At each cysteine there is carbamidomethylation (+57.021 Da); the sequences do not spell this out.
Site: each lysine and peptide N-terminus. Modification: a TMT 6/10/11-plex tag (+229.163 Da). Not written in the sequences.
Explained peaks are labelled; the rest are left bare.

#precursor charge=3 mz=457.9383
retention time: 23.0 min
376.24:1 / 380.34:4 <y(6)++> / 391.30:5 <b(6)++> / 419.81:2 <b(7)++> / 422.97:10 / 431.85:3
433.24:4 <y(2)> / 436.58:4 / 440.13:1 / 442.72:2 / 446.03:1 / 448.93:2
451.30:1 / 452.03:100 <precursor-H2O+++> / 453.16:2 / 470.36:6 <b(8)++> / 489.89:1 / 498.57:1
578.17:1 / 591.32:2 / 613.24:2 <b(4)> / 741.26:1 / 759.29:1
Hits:
1) SPAQPAGTGK (confidence 0.90)
Modifications: only the fixed ones
Formula: C54[13C]8H104N14[15N]2O18
Monoisotopic mass: 1370.7924 Da
Explained intensity: 78%
Bond coverage: 4 of 9
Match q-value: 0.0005
Protein's organism: Mus musculus
Order taken from the database: S1-Q4, P5-A6, G9-K10

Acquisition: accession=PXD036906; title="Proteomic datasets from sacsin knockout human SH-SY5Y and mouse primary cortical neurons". This one is from Mus musculus. The peptides come from proteins digested with trypsin. The data were collected using CID fragmentation. Fragments were measured at unit resolution, so match them within 0.5 m/z.